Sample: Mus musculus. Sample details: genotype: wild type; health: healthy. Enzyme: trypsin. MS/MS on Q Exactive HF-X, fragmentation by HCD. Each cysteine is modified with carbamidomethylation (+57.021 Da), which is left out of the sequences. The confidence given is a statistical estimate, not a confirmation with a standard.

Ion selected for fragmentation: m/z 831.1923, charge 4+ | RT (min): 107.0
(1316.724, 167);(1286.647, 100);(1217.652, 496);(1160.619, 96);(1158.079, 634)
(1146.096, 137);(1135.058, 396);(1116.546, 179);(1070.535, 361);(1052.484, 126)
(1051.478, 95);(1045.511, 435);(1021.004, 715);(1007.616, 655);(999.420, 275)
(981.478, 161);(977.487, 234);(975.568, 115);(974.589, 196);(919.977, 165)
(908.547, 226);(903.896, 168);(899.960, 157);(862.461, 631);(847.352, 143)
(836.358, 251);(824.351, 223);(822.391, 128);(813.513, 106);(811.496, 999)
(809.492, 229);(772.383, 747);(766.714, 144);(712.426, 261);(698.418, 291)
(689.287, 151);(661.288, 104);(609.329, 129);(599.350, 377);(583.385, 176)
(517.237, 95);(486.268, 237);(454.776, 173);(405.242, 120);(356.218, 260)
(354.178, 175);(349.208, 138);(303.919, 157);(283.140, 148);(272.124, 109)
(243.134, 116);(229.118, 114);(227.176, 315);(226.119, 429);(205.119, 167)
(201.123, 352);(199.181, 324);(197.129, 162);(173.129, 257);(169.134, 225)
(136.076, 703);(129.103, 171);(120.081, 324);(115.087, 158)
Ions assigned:
120.081	F immonium
129.103	y1-H2O
136.076	Y immonium
169.134	int. VP-CO
197.129	int. VP
201.123	a2
226.119	int. PQ
229.118	b2
243.134	int. LE
272.124	int. VGD
283.140	int. PQG
349.208	y3
354.178	int. PQGA
356.218	int. LEL
454.776	b8^2
486.268	y4
517.237	int. PQGAY
599.350	b5
609.329	y11^2
698.418	y6
712.426	b6
772.383	y21^3
811.496	b7
899.960	y16^2
908.547	b8
981.478	y17^2
1007.616	b9
1045.511	y19^2
1158.079	y21^2
1160.619	y10
1217.652	y11
1316.724	y12
Sequence: VEKLELVPVPQGAYGDFYVGDAYLVLHTTK (firm, 99%)
Modified residues: none
Chemical formula: C156H237N35O45
Intensity explained: 58%
Protein: Scinderin (Scin, Q60604)
Order not fixed by the main ion series: V1-E2, K3-E5, P10-Q11, G12-A13, G15-Y18, D21-L24, V25-L26, T28-K30